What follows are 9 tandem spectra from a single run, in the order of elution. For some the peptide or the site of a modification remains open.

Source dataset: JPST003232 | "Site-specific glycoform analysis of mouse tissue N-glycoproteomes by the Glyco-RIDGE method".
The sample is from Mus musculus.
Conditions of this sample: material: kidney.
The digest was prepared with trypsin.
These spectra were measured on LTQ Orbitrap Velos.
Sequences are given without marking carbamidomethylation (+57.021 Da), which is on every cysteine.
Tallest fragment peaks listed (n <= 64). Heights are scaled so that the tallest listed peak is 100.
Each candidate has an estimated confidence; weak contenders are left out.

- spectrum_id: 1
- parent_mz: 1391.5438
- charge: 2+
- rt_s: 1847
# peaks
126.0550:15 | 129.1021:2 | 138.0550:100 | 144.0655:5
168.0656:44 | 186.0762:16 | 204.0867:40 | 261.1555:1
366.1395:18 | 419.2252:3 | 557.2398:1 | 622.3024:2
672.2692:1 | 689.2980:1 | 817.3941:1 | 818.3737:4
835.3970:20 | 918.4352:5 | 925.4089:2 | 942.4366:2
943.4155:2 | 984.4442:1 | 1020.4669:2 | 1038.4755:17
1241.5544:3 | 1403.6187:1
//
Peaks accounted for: y2 = 261.1555, y4 = 419.2252, b7 = 689.2980, y1-18 = 129.1021, b6-18 = 557.2398, b7-17 = 672.2692, HexNAc fragment = 138.0550, HexNAc fragment = 144.0655, HexNAc-2H2O = 168.0656, HexNAc-H2O = 186.0762, HexNAc = 204.0867, HexHexNAc = 366.1395, Y0 = 835.3970, Y1 = 1038.4755, Y2 = 1241.5544, Y3 = 1403.6187
Leading candidate: IGMDGTN[+1946.6873]K
How sure: 0.90
Mods: an N-glycan of composition HexNAc4Hex7 on N7
Calculated mass: 2781.0778 Da
Protein: Low-density lipoprotein receptor-related protein 2 (Lrp2, A2ARV4)
Precursor neutral mass: 2781.073 Da

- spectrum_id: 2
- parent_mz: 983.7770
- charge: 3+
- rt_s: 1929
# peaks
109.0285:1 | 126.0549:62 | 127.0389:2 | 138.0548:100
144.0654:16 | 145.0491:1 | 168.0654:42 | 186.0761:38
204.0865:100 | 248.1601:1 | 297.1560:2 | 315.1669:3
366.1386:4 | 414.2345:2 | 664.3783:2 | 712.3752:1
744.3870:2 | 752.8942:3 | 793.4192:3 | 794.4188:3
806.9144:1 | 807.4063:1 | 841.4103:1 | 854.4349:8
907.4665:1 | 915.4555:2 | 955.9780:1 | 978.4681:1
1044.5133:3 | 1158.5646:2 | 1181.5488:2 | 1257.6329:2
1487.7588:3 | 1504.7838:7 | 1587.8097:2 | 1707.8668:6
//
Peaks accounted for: y2 = 248.1601, y7 = 712.3752, y8 = 841.4103, y9 = 978.4681, b3 = 315.1669, b4 = 414.2345, b6 = 664.3783, b7 = 793.4192, b9 = 907.4665, b10 = 1044.5133, b11 = 1158.5646, b12 = 1257.6329, b3-18 = 297.1560, HexNAc fragment = 138.0548, HexNAc fragment = 144.0654, HexNAc-2H2O = 168.0654, HexNAc-H2O = 186.0761, HexNAc = 204.0865, HexHexNAc = 366.1386, Y0(2+) = 752.8942, Y1(2+) = 854.4349, Y2(2+) = 955.9780, Y0 = 1504.7838, Y1 = 1707.8668
Leading candidate: VSQVLHEGGHNVTK with an N-glycan of about 1445 Da, composition not settled
How sure: 0.90
Precursor neutral mass: 2948.309 Da

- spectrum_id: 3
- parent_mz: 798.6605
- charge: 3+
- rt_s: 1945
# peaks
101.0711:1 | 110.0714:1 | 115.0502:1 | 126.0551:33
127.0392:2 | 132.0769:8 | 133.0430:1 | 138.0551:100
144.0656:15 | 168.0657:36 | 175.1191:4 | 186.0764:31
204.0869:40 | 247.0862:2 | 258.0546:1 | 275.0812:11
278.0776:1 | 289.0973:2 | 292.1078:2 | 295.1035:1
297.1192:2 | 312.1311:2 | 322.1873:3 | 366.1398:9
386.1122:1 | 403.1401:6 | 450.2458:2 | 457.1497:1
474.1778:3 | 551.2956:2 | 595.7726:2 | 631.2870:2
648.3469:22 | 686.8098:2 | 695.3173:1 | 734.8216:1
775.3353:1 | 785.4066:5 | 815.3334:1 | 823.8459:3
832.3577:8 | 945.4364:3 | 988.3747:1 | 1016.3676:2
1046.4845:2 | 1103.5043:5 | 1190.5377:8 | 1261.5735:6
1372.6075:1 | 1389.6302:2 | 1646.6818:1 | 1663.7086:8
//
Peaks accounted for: y1 = 175.1191, y2 = 322.1873, y3 = 450.2458, y4 = 551.2956, y5 = 648.3469, y6 = 785.4066, y7 = 945.4364, y8 = 1046.4845, y9 = 1103.5043, y10 = 1190.5377, y10(2+) = 595.7726, y11 = 1261.5735, y11(2+) = 631.2870, y12 = 1389.6302, y12(2+) = 695.3173, y13(2+) = 775.3353, b2 = 275.0812, b3 = 403.1401, b4 = 474.1778, b9 = 1016.3676, y12-17 = 1372.6075, y12-17(2+) = 686.8098, b2-17 = 258.0546, b3-17 = 386.1122, b4-17 = 457.1497, a2 = 247.0862, a9 = 988.3747, HexNAc fragment = 138.0551, HexNAc fragment = 144.0656, HexNAc-2H2O = 168.0657, HexNAc-H2O = 186.0764, HexNAc = 204.0869, HexHexNAc = 366.1398, Y0(2+) = 832.3577, Y0 = 1663.7086, int CQ = 289.0973, imm. Q = 101.0711, imm. H = 110.0714, imm. C(cam) = 133.0430
Leading candidate: NCQASGTCHPTQFR, carrying O-linked sugar of composition HexNAc2Hex2 (+730.264 Da) at an undetermined site
How sure: 0.90
Precursor neutral mass: 2392.960 Da

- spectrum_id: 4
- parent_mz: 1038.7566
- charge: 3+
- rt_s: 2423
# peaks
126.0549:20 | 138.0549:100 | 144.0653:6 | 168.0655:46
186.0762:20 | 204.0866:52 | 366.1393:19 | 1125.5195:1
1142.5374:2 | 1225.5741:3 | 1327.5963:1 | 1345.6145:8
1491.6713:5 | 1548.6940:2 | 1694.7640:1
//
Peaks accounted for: nothing assigned
Leading candidate: no peptide assigned
Precursor neutral mass: 3113.248 Da

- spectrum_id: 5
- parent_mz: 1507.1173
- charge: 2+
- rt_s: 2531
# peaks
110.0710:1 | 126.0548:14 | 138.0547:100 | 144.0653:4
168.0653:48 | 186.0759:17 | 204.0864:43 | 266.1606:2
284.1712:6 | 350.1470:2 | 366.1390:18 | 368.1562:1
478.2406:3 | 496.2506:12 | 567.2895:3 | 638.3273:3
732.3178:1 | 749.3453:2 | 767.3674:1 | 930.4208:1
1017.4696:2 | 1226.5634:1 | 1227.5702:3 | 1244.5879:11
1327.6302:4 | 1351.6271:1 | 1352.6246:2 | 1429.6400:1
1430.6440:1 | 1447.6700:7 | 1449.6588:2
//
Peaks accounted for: y2 = 284.1712, y4 = 496.2506, y5 = 567.2895, y6 = 638.3273, y7 = 767.3674, y8 = 930.4208, y9 = 1017.4696, b7 = 749.3453, y2-18 = 266.1606, y4-18 = 478.2406, b7-17 = 732.3178, HexNAc fragment = 138.0547, HexNAc fragment = 144.0653, HexNAc-2H2O = 168.0653, HexNAc-H2O = 186.0759, HexNAc = 204.0864, HexHexNAc = 366.1390, Y0 = 1244.5879, Y1 = 1447.6700, int PDH = 350.1470, imm. H = 110.0710
Leading candidate: NLSYEAAPDHK with an N-glycan of about 1769 Da, composition not settled
How sure: 0.90
Precursor neutral mass: 3012.220 Da

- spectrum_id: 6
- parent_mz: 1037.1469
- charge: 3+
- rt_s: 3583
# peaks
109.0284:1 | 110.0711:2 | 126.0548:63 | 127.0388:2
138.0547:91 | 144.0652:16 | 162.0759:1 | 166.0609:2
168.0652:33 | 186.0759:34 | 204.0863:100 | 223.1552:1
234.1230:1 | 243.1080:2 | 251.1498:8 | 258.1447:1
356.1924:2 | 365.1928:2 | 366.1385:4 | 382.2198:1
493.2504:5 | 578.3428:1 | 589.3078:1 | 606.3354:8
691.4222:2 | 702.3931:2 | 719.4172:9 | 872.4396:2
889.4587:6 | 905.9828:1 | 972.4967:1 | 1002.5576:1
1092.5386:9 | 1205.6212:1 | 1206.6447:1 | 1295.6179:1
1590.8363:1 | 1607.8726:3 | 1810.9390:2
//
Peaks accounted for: y8 = 889.4587, b2 = 251.1498, b3 = 365.1928, b4 = 493.2504, b5 = 606.3354, b6 = 719.4172, y2-18 = 258.1447, y8-17 = 872.4396, b5-17 = 589.3078, b6-17 = 702.3931, a2 = 223.1552, a5 = 578.3428, a6 = 691.4222, HexNAc fragment = 138.0547, HexNAc fragment = 144.0652, HexNAc-2H2O = 168.0652, HexNAc-H2O = 186.0759, HexNAc = 204.0863, HexHexNAc = 366.1385, Y1(2+) = 905.9828, Y0 = 1607.8726, Y1 = 1810.9390, int NQ = 243.1080, int NQL = 356.1924, imm. H = 110.0711
Leading candidate: LHNQLLPN[+1501.5553]TTTVEK
How sure: 0.90
Mods: an N-glycan of composition HexNAc5Hex3 on N8
Calculated mass: 3108.4232 Da
Protein: Glutathione hydrolase 1 proenzyme (Ggt1, Q60928)
Precursor neutral mass: 3108.419 Da

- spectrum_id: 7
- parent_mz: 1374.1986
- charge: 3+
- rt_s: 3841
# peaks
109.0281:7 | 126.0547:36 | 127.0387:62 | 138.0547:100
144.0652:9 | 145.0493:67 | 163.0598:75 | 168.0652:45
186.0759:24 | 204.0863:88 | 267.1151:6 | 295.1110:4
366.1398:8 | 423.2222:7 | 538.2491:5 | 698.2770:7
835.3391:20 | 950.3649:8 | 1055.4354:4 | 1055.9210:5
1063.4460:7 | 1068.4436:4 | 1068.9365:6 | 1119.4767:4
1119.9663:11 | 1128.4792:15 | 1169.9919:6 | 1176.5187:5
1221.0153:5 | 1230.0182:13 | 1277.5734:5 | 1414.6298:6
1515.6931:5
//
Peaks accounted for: y3 = 423.2222, y4 = 538.2491, y5 = 698.2770, y6 = 835.3391, y7 = 950.3649, y8 = 1063.4460, y9 = 1176.5187, y10 = 1277.5734, y11 = 1414.6298, y12 = 1515.6931, b2 = 295.1110, b17(2+) = 1055.4354, a2 = 267.1151, HexNAc fragment = 138.0547, HexNAc fragment = 144.0652, HexNAc-2H2O = 168.0652, HexNAc-H2O = 186.0759, HexNAc = 204.0863, HexHexNAc = 366.1398, Y0(2+) = 1128.4792, Y1(2+) = 1230.0182
Leading candidate: MYN[+1864.6342]CTATHTLLDHCDFEK
How sure: 0.90
Mods: an N-glycan of composition HexNAc2Hex9 on N3
Calculated mass: 4119.5787 Da
Protein: Meprin A subunit alpha (Mep1a, P28825)
Precursor neutral mass: 4119.574 Da

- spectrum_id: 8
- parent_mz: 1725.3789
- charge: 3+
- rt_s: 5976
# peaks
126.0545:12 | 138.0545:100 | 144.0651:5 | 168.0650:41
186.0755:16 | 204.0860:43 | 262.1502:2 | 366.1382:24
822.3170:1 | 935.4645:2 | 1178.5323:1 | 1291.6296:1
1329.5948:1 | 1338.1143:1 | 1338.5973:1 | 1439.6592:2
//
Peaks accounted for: y2 = 262.1502, y9 = 935.4645, y11 = 1178.5323, y12 = 1291.6296, b7 = 822.3170, HexNAc fragment = 138.0545, HexNAc fragment = 144.0651, HexNAc-2H2O = 168.0650, HexNAc-H2O = 186.0755, HexNAc = 204.0860, HexHexNAc = 366.1382, Y0(2+) = 1338.1143, Y1(2+) = 1439.6592
Leading candidate: DSGFFMHFNTSILNEGATAMLESR with an N-glycan of about 2499 Da, composition not settled
How sure: 0.90
Precursor neutral mass: 5173.115 Da

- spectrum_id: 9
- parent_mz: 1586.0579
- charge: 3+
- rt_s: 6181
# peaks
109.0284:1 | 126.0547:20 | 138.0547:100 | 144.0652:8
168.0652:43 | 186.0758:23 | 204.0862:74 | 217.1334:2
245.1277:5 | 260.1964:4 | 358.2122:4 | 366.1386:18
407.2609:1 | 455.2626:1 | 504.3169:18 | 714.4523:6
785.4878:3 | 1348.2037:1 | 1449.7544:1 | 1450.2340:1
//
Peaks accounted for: y2 = 260.1964, y3 = 407.2609, y4 = 504.3169, y6 = 714.4523, y7 = 785.4878, HexNAc fragment = 138.0547, HexNAc fragment = 144.0652, HexNAc-2H2O = 168.0652, HexNAc-H2O = 186.0758, HexNAc = 204.0862, HexHexNAc = 366.1386, Y1(2+) = 1348.2037, Y2(2+) = 1449.7544, int PF-28 = 217.1334, int PF = 245.1277, int IPF = 358.2122, int PIPF = 455.2626
Leading candidate: SNVTRPSEFNYIWIAPIPFLK plus an N-glycan near 2264 Da; its composition is open
How sure: 0.90
Precursor neutral mass: 4755.152 Da